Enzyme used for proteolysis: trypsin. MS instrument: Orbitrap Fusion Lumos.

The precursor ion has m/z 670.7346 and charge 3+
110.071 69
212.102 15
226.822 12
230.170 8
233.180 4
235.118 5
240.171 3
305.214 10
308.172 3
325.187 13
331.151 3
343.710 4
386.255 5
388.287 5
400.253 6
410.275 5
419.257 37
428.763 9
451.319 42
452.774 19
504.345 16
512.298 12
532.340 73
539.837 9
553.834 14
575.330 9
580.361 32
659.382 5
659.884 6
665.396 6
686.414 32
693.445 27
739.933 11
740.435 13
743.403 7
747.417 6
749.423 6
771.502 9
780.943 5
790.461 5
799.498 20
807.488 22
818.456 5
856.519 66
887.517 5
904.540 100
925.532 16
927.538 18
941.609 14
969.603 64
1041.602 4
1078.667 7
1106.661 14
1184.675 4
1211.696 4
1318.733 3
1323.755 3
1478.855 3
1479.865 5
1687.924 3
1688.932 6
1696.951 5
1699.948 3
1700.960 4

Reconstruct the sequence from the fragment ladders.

Neutral mass 2009.182 Da (precursor m/z 670.7346, 3+).

y ladder from the C-terminus, baseline water + proton = 19.018:
y1 451.319: +432.301 = K(+304.21)
y2 580.361: +129.042 = E
y3 693.445: +113.084 = L/I
y4 807.488: +114.043 = N
y5 904.540: +97.052 = P
y6 1041.602: +137.062 = H
y8 1211.696: +170.094 = maybe A + V, or G + L/I; order not shown
y 1478.855: +267.159 = an unread stretch
End of the y ladder to MH+: 531.33 = maybe A + R, or L/I + N, or Q + V, after taking off the terminal +304.21; order not shown

b ladder from the N-terminus, baseline proton = 1.007:
b1 419.257: +418.250 = N with the terminal +304.21
b2 532.340: +113.083 = L/I
b4 686.414: +154.074 = maybe G + P; order not shown
b5 799.498: +113.084 = L/I
b6 856.519: +57.021 = G
b7 969.603: +113.084 = L/I
b8 1106.661: +137.058 = H

What the steps support is [TMTpro]-NL{154.074}LGLHPNLEK[TMTpro]; they leave the rest open. L is written for L/I.

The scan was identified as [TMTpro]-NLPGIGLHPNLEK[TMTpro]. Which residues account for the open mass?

PG weighs 154.074, for the gap of 154.074.
The peptide's calculated mass is 2009.192 Da.

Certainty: confident
Peak identities:
110.071  immonium H
212.102  PN internal
235.118  HP internal
305.214  tag ion
308.172  GLH internal
325.187  PNL internal
419.257  b1
451.319  y1
452.774  y5^2
504.345  a2
512.298  y6-H2O^2
532.340  b2
553.834  b8^2
575.330  PGIGLH internal
580.361  y2
659.382  b10^2
659.884  b10^2+i
686.414  b4
693.445  y3
739.933  y11^2
740.435  y11^2+i
771.502  a5
790.461  y4-NH3
799.498  b5
807.488  y4
856.519  b6
887.517  y5-NH3
904.540  y5
941.609  a7
969.603  b7
1041.602  y6
1078.667  a8
1106.661  b8
1211.696  y8
1478.855  y11
1479.865  y11+i